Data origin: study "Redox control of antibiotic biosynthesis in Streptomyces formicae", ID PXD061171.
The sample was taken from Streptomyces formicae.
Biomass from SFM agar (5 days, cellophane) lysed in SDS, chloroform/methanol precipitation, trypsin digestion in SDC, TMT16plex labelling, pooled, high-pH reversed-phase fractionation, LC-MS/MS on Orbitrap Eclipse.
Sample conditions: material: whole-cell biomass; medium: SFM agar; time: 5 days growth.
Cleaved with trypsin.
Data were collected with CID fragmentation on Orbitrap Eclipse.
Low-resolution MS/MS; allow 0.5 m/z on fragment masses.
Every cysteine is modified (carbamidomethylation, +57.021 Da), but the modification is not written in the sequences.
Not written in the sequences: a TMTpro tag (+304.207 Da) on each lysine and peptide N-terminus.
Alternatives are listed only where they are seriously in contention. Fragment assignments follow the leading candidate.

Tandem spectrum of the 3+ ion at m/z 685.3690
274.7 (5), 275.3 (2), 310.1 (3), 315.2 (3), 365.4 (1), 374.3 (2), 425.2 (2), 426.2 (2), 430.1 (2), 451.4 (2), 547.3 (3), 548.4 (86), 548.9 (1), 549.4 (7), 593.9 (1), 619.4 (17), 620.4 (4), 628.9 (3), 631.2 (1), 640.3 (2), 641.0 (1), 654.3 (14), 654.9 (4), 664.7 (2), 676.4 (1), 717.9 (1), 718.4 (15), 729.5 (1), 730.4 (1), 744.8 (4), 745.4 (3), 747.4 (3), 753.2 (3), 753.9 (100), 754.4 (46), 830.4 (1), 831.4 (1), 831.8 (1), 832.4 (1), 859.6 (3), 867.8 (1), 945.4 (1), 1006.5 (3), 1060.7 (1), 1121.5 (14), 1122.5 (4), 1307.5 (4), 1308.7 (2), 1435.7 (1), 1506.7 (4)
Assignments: y2²⁺ (274.7), y3²⁺ (310.1), y1 (451.4), y2 (548.4), y3 (619.4), y3 iso1 (620.4), b7²⁺ (654.3), b8²⁺ (718.4), b9-H2O²⁺ (744.8), y4 (747.4), b9²⁺ (753.9), b4 (859.6), b5 (1006.5), b6 (1121.5), b6 iso1 (1122.5), b7 (1307.5), b7 iso1 (1308.7), b8 (1435.7), b9 (1506.7)
Interpretation: YYLDFDWQAPK
Probability: 99%
Next best: none
Formula: C87[13C]14H142N16[15N]4O25; Monoisotopic mass: 2053.0806 Da; Precursor error: +2.2 ppm; Intensity explained: 73%; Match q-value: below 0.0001; From protein: Aminopeptidase N (KY5_1178, A0A291Q3X4); Organism: Streptomyces formicae; Measured neutral mass: 2053.085 Da; Stretches of unproven order: Y1-D4